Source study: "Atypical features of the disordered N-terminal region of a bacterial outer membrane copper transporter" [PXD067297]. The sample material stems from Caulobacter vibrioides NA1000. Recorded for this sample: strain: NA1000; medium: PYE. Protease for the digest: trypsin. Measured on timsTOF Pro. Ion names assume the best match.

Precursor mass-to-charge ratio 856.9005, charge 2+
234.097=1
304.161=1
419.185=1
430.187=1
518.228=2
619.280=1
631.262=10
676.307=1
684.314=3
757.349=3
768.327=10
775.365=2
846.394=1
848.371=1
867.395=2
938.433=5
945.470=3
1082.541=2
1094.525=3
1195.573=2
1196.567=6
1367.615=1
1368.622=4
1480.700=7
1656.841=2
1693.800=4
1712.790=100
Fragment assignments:
* 304.161 = y2
* 419.185 = y3
* 631.262 = y5
* 768.327 = y6
* 867.395 = y7
* 938.433 = y8
* 1094.525 = y10
* 1195.573 = y11
* 1367.615 = y13
* 684.314 = y13++
* 1480.700 = y14
* 518.228 = b5
* 619.280 = b6
* 676.307 = b7
* 775.365 = b8
* 846.394 = b9
* 945.470 = b10
* 1082.541 = b11
* 757.349 = b8-H2O
* 1712.790 = parent
Ranked matches:
- TMLGDTGVAVHPDDER, near certain
Modifications: none | Molecular formula: C70H113N21O27S | Calculated monoisotopic mass: 1711.7835 Da | Mass error: +1.7 ppm | Share of listed intensity explained: 89% | Backbone bonds with an ion: 11 of 15 | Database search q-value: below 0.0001 | Protein match: Valine--tRNA ligase (valS, Q9A8N3) | Residues: 241-256 | Taxon: Caulobacter vibrioides | Observed mass: 1711.786 Da